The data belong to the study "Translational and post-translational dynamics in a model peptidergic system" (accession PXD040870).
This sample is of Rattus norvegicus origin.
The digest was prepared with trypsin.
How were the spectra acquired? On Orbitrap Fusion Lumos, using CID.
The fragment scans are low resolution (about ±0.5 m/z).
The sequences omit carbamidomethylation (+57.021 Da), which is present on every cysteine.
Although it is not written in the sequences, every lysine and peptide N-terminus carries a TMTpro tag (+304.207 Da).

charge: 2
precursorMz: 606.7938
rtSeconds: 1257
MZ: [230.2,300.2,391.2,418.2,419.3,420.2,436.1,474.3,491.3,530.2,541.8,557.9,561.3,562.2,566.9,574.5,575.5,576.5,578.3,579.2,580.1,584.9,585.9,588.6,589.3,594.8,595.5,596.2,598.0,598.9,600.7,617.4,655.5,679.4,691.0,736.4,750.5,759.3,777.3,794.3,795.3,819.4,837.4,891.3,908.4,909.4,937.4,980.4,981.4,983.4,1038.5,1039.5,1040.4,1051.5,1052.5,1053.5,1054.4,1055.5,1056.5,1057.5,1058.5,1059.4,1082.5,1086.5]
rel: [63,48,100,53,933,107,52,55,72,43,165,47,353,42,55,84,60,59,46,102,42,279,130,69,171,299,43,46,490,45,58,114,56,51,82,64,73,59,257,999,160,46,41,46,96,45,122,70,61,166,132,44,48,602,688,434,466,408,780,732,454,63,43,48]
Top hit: NPTCCTR
Probability correct: 95%
Mods: only the fixed ones; Chemical formula: C41[13C]7H82N14[15N]2O16S2; Intensity explained: 35%; Cleavages seen: 5 of 6; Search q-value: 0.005; Order not shown by the fragments: P2-T3
What each peak is: a1 391.2, y3-H2O 418.2, b1 419.3, b1 isotope 420.2, y3 436.1, y4-H2O 578.3, y4-NH3 579.2, y4-NH3 isotope 580.1, a3 589.3, y4 596.2, parent-H2O++ 598.0, b3 617.4, y5-H2O 679.4, b4-H2O 759.3, b4 or y6-NH3 777.3, y6 794.3, y6 isotope 795.3, b5 937.4, b6 1038.5, b6 isotope 1039.5